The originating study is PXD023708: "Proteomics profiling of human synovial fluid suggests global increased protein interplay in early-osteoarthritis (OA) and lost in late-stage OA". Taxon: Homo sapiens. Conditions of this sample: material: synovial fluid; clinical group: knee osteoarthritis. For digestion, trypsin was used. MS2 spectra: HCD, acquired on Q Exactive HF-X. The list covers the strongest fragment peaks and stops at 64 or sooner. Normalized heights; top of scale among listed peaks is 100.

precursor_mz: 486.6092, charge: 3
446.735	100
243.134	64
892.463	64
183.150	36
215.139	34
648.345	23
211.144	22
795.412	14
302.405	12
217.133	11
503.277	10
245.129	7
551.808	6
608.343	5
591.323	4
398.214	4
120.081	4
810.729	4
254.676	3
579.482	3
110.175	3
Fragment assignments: {"591.323": "y5+", "648.345": "y6+ +G", "795.412": "y7+ +F", "398.214": "y7++", "892.463": "y8+ +P", "446.735": "y8++", "503.277": "y9++ +L", "551.808": "y10++ +P", "608.343": "y11++ +I", "243.134": "b2+ +IE", "245.129": "y2-NH3+", "215.139": "a2+", "183.150": "internal IP-CO", "211.144": "internal IP", "120.081": "imm. F"}
First choice: IEIPLPFGGK(cam)SSR, 70%
Precursor neutral mass: 1456.806 Da